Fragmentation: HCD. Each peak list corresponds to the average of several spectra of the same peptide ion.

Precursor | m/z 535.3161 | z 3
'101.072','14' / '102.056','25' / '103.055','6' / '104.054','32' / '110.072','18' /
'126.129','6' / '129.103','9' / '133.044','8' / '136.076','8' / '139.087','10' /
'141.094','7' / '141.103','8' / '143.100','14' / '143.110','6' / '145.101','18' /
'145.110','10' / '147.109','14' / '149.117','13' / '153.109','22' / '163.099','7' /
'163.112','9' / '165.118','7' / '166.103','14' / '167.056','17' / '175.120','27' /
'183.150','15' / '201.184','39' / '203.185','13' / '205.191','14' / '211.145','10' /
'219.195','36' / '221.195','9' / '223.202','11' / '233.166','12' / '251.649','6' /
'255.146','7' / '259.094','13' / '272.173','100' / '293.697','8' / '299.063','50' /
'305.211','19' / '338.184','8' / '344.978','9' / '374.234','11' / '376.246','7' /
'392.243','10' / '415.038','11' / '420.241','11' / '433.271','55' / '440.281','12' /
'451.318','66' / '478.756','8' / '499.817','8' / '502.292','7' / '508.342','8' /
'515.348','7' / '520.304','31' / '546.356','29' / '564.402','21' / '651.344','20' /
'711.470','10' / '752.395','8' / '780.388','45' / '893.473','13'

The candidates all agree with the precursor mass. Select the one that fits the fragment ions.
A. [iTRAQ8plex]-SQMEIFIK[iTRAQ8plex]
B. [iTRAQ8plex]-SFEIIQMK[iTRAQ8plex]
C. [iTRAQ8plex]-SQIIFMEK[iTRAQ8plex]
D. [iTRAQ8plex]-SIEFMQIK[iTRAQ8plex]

Best fit: A

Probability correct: 99%
Peaks accounted for:
  101.07 imm. Q
  102.06 imm. E
  104.05 imm. M
  305.21 tag ion
  392.24 b1
  451.32 y1
  502.29 b2-H2O
  520.30 b2
  564.40 y2
  651.34 b3
  711.47 y3
  752.40 a4
  780.39 b4
  893.47 b5